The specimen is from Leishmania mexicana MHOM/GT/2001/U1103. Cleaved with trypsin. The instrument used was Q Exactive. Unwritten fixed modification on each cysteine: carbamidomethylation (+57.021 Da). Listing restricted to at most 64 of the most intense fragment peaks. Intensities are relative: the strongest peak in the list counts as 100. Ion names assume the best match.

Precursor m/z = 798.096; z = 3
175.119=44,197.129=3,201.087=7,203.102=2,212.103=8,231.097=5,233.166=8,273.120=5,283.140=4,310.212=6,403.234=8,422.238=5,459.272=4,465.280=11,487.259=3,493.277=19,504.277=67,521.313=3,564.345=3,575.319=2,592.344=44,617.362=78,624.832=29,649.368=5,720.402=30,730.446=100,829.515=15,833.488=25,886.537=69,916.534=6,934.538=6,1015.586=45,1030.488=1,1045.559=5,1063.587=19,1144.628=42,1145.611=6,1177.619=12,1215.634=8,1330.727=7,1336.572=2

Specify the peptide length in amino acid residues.
Number of residues: 22.

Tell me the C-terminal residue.
Arginine [R].

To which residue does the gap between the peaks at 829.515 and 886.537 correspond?
Spacing 57.022 -> glycine (G), residue mass 57.021.

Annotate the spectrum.
y(1): 175.119
y(3): 403.234
y(4): 504.277
y(5): 617.362
y(6): 730.446
y(7): 829.515
y(8): 886.537
y(9): 1015.586
y(10): 1144.628
b(3): 283.140
b(5): 493.277
b(6): 592.344
b(7): 720.402
b(8): 833.488
b(9): 934.538
b(10): 1063.587
b(11): 1177.619
y(2)-NH3: 273.120
b(6)-NH3: 575.319
b(9)-H2O: 916.534
b(10)-H2O: 1045.559
a(5): 465.280
int. AE: 201.087
int. TE-CO: 203.102
int. PN: 212.103
int. TE: 231.097
int. PIV: 310.212
int. PNPI: 422.238
int. PNPIVQ: 649.368

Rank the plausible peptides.
APNPIVQITENAEEGVLITLDR
Match confidence: 99%

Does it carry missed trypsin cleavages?
None.

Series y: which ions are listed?
y1, y3, y4, y5, y6, y7, y8, y9 and y10.

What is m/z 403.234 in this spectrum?
The signal at m/z 403.234 corresponds to y(3), namely the last 3 residues (LDR), charge 1+.